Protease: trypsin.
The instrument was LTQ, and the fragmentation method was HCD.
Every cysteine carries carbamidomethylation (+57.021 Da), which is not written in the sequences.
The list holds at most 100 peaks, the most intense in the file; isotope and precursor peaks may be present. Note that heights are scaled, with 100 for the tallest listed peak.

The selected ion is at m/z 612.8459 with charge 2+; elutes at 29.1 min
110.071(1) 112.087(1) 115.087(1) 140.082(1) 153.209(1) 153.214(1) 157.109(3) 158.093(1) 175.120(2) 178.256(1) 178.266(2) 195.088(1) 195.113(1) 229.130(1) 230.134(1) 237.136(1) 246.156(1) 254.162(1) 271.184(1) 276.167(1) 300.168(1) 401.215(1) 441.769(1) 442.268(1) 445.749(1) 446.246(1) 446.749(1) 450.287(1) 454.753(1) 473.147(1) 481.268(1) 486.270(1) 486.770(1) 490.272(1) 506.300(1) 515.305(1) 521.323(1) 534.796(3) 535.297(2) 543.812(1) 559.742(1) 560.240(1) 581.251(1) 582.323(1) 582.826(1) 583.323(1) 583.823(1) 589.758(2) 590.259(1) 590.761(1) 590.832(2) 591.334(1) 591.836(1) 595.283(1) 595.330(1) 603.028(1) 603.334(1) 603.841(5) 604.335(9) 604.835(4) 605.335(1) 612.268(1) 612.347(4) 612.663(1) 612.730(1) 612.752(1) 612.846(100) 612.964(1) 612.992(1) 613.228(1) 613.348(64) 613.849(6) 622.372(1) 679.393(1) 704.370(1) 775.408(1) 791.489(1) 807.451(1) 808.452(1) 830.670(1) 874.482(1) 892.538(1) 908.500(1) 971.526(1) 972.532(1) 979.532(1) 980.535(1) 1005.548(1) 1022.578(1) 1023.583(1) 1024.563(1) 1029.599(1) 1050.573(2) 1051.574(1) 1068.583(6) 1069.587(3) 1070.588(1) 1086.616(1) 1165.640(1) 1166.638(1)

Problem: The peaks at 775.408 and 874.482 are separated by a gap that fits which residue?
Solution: The two peaks differ by 99.074; this matches valine (V), residue mass 99.068.

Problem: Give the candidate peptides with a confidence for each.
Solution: RPPVATGQTAAR - near certain, 99%

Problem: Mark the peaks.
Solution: 175.120: y1; 246.156: y2; 704.370: y7; 775.408: y8; 874.482: y9; 971.526: y10; 486.270: y10++; 1068.583: y11; 534.796: y11++; 254.162: b2; 450.287: b4; 521.323: b5; 622.372: b6; 679.393: b7; 807.451: b8; 908.500: b9; 454.753: b9++; 979.532: b10; 490.272: b10++; 1050.573: b11; 157.109: y1-H2O; 158.093: y1-NH3; 229.130: y2-NH3; 300.168: y3-NH3; 401.215: y4-NH3; 237.136: b2-NH3; 445.749: b9-H2O++; 481.268: b10-H2O++; 1022.578: a11; 603.841: prec-H2O++; 604.335: prec-NH3++; 612.846: prec++; 195.113: int. PP; 112.087: immonium R-NH3; 230.134: y2-NH3 M+1; 446.246: b9-H2O++ M+1; 446.749: b9-H2O++ M+2; 486.770: y10++ M+1; 535.297: y11++ M+1; 604.835: prec-NH3++ M+1; 605.335: prec-NH3++ M+2; 808.452: b8 M+1; 972.532: y10 M+1; 980.535: b10 M+1; 1023.583: a11 M+1; 1051.574: b11 M+1; 1069.587: y11 M+1; 1070.588: y11 M+2

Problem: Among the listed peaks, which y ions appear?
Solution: y1, y2, y7, y8, y9, y10 and y11.

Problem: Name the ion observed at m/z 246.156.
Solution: The ion observed at m/z 246.156 is y2. It represents the last 2 residues (AR), charge 1+.